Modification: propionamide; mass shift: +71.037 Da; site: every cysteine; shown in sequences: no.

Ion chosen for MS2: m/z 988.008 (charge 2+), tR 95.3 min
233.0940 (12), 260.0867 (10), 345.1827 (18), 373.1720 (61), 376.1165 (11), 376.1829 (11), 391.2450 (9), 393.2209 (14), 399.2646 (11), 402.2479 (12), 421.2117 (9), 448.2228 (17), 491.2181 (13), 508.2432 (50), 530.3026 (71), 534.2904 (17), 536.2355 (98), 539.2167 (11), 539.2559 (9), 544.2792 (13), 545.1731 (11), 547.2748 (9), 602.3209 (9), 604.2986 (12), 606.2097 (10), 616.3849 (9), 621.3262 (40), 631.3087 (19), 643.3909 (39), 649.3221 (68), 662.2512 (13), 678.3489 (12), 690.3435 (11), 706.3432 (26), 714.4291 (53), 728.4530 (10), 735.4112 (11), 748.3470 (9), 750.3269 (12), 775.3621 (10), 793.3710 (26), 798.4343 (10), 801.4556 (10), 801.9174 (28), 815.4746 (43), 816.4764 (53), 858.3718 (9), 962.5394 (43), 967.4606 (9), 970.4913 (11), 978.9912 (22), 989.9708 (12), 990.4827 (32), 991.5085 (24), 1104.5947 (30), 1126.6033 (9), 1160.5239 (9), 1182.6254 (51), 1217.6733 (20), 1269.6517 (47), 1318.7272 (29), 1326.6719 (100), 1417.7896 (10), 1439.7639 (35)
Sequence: DSGLYLGSGYFTAIQNLR
Assignment confidence: 0.99
PTMs: none; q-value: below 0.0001; Neutral mass: 1974.001 Da; Peptide ends: one end was not made by the enzyme; Order taken from the database: D1-G3, G9-Y10, N16-R18
Peaks accounted for:
260.0867	b3
373.1720	b4
402.2479	y3
508.2432	a5
530.3026	y4
536.2355	b5
621.3262	a6
631.3087	b6-H2O
643.3909	y5
649.3221	b6
678.3489	a7
706.3432	b7
714.4291	y6
775.3621	b8-H2O
793.3710	b8
798.4343	y7-NH3
801.9174	y14^2
815.4746	y7
962.5394	y8
978.9912	p-H2O^2
1160.5239	b11
1182.6254	y10
1269.6517	y11
1326.6719	y12
1439.7639	y13

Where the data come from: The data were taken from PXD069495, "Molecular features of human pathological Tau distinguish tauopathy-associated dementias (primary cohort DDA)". Sample from Homo sapiens. Conditions of this sample: material: cerebral cortex; clinical group: Alzheimer disease; extract: sarkosyl-insoluble fraction. Cleaved with trypsin. Run on timsTOF Pro.